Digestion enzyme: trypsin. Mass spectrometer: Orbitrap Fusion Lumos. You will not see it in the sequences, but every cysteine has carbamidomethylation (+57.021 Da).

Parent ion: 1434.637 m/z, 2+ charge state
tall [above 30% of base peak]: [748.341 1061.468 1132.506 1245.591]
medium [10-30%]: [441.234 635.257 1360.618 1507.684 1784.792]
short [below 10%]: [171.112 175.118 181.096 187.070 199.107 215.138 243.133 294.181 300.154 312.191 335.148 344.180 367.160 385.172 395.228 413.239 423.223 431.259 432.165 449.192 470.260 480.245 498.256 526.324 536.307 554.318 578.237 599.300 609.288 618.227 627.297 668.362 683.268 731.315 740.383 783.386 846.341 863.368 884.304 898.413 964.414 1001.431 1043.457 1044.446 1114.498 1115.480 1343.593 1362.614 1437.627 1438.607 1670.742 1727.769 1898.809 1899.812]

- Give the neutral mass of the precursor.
  2867.259 Da = 2 × (m/z − 1.00728).

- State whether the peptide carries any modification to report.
  No.

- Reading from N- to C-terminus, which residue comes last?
  R, that is, arginine.

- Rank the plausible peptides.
  * GEPTLELNDDGGYFDLAPTDLGENCR | 99%

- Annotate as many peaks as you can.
  internal LG = 171.112, y1 = 175.118, internal PT-H2O = 181.096, b2 = 187.070, internal PT = 199.107, internal TL = 215.138, internal LE = 243.133, internal PTL-H2O = 294.181, internal DLA = 300.154, internal PTL = 312.191, y2 = 335.148, internal TLE = 344.180, b4-H2O = 367.160, b4 = 385.172, y3-NH3 = 432.165, internal EPTL = 441.234, y3 = 449.192, a5 = 470.260, b5-H2O = 480.245, b5 = 498.256, internal PTLEL = 554.318, y4 = 578.237, a6 = 599.300, b6-H2O = 609.288, y5-NH3 = 618.227, b6 = 627.297, y5 = 635.257, internal PTLELN = 668.362, y6-NH3 = 731.315, b7 = 740.383, y6 = 748.341, y7-NH3 = 846.341, y7 = 863.368, y8 = 964.414, y9-H2O = 1043.457, y9-NH3 = 1044.446, y9 = 1061.468, y10-H2O = 1114.498, y10-NH3 = 1115.480, y10 = 1132.506, y11 = 1245.591, y12 = 1360.618, y13 = 1507.684, y14 = 1670.742, y15 = 1727.769, y16 = 1784.792, y17 = 1899.812

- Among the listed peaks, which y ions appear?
  y1, y2, y3, y4, y5, y6, y7, y8, y9, y10, y11, y12, y13, y14, y15, y16 and y17.